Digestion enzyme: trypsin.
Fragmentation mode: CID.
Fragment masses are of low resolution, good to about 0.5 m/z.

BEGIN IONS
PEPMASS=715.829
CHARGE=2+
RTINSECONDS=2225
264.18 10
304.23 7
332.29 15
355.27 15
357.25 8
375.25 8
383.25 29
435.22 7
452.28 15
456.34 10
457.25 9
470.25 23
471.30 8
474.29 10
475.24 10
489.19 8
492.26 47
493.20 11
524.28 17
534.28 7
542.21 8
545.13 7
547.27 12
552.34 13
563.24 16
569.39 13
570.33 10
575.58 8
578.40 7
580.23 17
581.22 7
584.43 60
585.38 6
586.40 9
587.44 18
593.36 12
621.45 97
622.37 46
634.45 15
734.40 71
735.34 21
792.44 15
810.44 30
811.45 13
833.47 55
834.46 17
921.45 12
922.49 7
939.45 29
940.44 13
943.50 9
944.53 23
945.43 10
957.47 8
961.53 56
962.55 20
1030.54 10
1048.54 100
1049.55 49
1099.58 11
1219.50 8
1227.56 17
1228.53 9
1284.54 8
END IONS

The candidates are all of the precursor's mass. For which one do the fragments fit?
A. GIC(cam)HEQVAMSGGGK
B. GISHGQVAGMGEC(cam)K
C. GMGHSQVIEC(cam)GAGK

C fits best.

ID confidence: 99%
Labelled peaks: y10 at 1048.54, y6 at 621.45, y7 at 734.40, y11-H2O²⁺ at 584.43, y9 at 961.53, y8 at 833.47, y10 isotope at 1049.55, y5 at 492.26, y6 isotope at 622.37, b8 at 810.44, b9 at 939.45, b4 at 383.25, b5 at 470.25, y9-NH3 at 944.53, y7 isotope at 735.34, y9 isotope at 962.55, y8 isotope at 834.46, b12 at 1227.56, b6-H2O at 580.23, a4 at 355.27, y4 at 332.29, b5-H2O at 452.28, b8-H2O at 792.44, b9 isotope at 940.44, b8 isotope at 811.45, b9-H2O at 921.45, y11²⁺ at 593.36, y5 isotope at 493.20, b10 at 1099.58, y5-NH3 at 475.24, y9-NH3 isotope at 945.43, y5-H2O at 474.29, y10-H2O at 1030.54, y9-H2O at 943.50, b12 isotope at 1228.53, b5 isotope at 471.30, b13 at 1284.54